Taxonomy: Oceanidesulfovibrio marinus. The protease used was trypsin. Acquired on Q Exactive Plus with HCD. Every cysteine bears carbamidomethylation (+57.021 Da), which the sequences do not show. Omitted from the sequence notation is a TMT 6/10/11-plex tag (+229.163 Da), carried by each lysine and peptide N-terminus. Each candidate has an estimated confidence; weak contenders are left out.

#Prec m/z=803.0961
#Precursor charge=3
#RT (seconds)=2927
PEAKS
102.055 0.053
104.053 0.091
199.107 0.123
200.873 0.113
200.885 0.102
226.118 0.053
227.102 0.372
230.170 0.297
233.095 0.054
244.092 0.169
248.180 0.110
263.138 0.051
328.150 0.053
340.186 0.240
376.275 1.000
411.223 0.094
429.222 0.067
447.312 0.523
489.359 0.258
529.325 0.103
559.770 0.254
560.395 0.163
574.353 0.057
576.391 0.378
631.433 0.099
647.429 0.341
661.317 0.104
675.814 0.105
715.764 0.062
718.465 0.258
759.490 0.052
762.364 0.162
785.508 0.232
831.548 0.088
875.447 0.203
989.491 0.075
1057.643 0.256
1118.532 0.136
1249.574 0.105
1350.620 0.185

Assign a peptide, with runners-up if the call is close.
ENGMTINEMTPELAASLK
Estimated confidence: secure, 99%
Lower-ranked matches: none

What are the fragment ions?
y1 (376.275), y3 (576.391), internal PE (227.102), y4 (647.429), whole tag (230.170), y2 (489.359), y5 (718.465), y8 (1057.643), internal PEL (340.186), b6 (875.447), b10 (1350.620), internal NE (244.092), b5 (762.364), b8 (1118.532), internal TP (199.107), b9 (1249.574), b4 (661.317), y8^2+ (529.325), internal PELA (411.223), imm. M (104.053), y6 (831.548), b7 (989.491), internal MT (233.095), imm. E (102.055), internal TPE (328.150)

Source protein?
ABC transporter substrate-binding protein (DQK91_16210, A0A6P1ZEA1), residues 280 to 297.

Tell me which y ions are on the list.
y1, y2, y3, y4, y5, y6 and y8.

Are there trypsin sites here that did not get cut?
Missed cleavages: none.